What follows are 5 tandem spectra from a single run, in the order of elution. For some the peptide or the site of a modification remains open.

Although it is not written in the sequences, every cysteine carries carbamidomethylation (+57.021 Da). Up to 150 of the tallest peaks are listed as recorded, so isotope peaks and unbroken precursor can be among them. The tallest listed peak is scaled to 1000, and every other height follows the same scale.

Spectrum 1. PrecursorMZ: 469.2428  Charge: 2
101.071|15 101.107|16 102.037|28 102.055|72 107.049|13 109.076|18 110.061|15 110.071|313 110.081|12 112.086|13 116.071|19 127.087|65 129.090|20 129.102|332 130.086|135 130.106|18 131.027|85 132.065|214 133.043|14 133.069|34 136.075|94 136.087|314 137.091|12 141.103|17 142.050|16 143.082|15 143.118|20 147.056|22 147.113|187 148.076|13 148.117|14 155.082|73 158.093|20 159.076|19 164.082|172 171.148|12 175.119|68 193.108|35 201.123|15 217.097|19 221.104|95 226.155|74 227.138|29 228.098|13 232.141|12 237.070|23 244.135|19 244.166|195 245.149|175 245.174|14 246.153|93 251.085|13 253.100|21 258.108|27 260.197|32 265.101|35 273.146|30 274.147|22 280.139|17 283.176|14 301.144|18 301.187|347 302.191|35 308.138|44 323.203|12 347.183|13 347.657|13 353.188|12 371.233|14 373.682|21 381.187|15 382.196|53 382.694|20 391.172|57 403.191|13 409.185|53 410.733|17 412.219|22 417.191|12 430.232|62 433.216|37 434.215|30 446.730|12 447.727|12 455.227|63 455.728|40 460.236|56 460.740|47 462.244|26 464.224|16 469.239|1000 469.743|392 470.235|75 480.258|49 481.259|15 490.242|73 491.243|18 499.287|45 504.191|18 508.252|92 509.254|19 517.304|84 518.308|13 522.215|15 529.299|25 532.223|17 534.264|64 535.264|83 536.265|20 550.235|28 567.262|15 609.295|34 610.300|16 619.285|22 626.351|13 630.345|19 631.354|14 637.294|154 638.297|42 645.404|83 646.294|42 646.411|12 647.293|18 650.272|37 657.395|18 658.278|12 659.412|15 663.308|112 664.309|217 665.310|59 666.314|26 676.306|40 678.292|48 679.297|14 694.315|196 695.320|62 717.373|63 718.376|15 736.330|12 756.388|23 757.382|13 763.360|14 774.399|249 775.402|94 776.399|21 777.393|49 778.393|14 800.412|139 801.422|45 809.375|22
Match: no peptide assigned
Neutral mass: 936.471 Da

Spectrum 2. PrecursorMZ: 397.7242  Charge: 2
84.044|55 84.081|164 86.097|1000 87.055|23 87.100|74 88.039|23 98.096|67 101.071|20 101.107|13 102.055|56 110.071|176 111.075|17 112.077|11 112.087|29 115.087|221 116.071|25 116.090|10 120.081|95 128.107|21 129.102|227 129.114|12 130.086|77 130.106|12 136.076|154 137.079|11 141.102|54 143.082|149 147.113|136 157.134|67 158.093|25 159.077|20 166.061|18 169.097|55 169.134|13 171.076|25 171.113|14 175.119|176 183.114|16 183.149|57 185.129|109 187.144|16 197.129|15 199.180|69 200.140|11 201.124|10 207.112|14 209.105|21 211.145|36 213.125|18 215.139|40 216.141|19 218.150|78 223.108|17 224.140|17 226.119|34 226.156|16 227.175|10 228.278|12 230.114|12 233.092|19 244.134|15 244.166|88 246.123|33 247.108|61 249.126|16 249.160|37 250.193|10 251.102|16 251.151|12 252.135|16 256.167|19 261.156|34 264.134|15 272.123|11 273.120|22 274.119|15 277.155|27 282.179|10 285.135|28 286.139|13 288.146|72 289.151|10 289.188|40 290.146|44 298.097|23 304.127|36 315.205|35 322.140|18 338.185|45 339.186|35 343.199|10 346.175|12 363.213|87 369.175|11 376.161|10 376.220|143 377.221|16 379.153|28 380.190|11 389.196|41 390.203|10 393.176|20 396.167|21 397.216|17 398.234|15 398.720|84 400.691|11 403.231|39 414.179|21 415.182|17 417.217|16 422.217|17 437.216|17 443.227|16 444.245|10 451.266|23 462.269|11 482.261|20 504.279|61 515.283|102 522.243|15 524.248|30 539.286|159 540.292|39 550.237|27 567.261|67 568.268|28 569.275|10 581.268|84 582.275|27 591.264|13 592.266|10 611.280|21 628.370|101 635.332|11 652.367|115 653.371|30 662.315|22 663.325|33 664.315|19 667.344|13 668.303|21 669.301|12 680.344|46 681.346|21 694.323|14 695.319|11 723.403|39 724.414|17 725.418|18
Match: AALYSAAK (confidence 98%)
Theoretical neutral mass: 793.4334 Da
Bond coverage: 7 of 7
Protein match: S-methyl-5'-thioadenosine phosphorylase (733102, Q1HQ82)
Protein positions: 147-154
Neutral mass: 793.434 Da
Order not fixed by the main ion series: none
Fragment assignments: 147.113 y1; 218.150 y2; 289.188 y3; 376.220 y4; 539.286 y5; 652.367 y6; 723.403 y7; 143.082 b2; 256.167 b3; 129.102 y1-H2O; 130.086 y1-NH3; 200.140 y2-H2O; 201.124 y2-NH3; 115.087 a2; 230.114 SAA internal; 304.127 YSA-H2O internal; 322.140 YSA internal; 393.176 YSAA internal; 84.081 imm. K-NH3; 86.097 imm. L/I; 101.107 imm. K; 136.076 imm. Y; 87.100 imm. L/I isotope; 116.090 a2 isotope; 130.106 y1-H2O isotope; 137.079 imm. Y isotope; 377.221 y4 isotope; 540.292 y5 isotope; 653.371 y6 isotope; 724.414 y7 isotope

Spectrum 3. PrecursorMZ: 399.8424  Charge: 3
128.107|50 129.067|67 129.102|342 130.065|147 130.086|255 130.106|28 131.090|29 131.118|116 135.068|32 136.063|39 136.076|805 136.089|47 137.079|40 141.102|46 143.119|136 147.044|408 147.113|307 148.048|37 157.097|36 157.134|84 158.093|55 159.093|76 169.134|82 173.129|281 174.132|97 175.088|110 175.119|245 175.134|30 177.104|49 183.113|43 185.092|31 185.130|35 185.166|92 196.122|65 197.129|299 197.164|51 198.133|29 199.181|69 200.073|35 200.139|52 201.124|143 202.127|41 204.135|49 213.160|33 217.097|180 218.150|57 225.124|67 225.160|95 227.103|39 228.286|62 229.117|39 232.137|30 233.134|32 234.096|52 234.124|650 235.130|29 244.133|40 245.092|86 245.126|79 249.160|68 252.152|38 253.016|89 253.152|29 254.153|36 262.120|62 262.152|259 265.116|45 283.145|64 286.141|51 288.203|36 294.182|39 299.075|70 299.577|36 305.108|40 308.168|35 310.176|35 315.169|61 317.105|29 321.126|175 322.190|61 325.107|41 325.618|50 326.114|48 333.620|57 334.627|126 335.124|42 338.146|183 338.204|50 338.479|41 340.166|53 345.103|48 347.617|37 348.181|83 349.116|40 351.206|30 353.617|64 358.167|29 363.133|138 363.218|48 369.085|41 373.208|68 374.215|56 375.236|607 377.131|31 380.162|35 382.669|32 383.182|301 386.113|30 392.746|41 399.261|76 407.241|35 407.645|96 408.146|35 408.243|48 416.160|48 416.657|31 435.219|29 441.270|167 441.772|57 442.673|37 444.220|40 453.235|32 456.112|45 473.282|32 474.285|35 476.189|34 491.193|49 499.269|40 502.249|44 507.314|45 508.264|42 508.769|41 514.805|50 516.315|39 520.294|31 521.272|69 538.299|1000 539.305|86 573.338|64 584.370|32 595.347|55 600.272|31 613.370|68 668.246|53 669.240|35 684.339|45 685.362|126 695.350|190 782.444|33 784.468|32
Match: no peptide assigned
Neutral mass: 1196.505 Da

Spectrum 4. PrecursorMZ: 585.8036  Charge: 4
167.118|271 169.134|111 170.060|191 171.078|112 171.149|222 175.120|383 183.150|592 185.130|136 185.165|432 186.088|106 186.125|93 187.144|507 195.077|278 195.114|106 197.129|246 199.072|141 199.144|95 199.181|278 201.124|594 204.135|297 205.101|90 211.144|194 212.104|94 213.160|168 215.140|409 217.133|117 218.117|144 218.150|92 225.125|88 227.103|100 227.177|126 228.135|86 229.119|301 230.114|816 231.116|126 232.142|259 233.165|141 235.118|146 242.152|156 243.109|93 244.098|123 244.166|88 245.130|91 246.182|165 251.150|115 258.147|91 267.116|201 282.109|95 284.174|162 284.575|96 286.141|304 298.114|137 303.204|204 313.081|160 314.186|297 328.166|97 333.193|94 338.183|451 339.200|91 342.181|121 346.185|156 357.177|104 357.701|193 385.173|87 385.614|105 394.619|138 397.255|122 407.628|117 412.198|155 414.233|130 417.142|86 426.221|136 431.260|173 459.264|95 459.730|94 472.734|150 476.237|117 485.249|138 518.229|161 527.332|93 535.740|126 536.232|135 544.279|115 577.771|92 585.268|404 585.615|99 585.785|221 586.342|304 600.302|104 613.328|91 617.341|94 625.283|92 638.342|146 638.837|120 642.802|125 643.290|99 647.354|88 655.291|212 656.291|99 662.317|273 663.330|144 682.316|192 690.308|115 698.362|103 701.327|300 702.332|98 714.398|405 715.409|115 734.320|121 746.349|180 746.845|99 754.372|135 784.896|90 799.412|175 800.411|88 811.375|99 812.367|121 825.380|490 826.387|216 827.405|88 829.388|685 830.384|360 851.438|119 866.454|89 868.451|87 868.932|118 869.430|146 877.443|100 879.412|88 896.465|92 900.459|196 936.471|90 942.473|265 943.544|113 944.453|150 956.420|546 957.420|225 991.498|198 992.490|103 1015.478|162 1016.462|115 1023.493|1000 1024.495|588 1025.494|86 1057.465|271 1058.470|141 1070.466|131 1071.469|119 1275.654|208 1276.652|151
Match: TQFPIQNVHPELHWTDLHK (confidence 45%) or something unlisted (confidence 55%)
Neutral mass: 2339.185 Da
Fragment assignments: 284.174 y2; 397.255 y3; 613.328 y5; 799.412 y6; 936.471 y7; 1275.654 y10; 877.443 y14++; 230.114 b2; 459.730 y7-H2O++; 868.451 y14-H2O++; 868.932 y14-NH3++; 212.104 b2-H2O; 698.362 b6-NH3; 231.116 b2 isotope; 800.411 y6 isotope; 869.430 y14-NH3++ isotope; 1276.652 y10 isotope
Likely interfering peptide: DIIQTDYFR (2+), giving 175.120 y1; 229.119 b2; 485.249 y3; 701.327 y5; 829.388 y6; 942.473 y7

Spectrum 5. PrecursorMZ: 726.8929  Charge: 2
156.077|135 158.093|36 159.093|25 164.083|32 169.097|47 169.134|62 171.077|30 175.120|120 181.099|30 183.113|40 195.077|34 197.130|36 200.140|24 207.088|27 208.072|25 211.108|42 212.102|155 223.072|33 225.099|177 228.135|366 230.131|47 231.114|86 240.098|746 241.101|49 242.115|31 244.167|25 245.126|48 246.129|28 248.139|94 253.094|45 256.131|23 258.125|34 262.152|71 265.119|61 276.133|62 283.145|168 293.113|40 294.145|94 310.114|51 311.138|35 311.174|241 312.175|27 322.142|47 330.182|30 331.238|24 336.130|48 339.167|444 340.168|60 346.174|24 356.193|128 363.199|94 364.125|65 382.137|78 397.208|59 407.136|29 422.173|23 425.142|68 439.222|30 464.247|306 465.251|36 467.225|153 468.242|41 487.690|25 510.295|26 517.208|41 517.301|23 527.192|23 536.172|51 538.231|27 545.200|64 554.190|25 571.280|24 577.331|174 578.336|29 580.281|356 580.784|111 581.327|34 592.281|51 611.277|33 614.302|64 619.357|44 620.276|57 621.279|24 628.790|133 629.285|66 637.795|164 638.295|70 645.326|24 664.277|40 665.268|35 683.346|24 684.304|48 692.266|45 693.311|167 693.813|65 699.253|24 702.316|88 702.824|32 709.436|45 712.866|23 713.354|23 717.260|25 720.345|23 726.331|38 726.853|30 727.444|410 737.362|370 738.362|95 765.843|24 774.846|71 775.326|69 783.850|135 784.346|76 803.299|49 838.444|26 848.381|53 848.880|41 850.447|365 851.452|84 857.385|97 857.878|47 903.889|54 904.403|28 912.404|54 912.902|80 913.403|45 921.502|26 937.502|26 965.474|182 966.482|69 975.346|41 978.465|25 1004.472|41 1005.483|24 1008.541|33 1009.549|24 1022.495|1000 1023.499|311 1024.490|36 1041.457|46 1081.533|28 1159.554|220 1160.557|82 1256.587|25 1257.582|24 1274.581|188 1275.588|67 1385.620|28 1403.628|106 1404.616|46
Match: not identified
Neutral mass: 1451.771 Da

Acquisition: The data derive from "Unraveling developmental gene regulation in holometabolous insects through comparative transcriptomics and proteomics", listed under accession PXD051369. This one is from Bombyx mori. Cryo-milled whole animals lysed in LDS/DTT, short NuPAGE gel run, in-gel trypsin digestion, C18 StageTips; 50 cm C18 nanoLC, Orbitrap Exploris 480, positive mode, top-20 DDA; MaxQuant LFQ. The digest was prepared with trypsin. MS/MS on Orbitrap Exploris 480, fragmentation by HCD.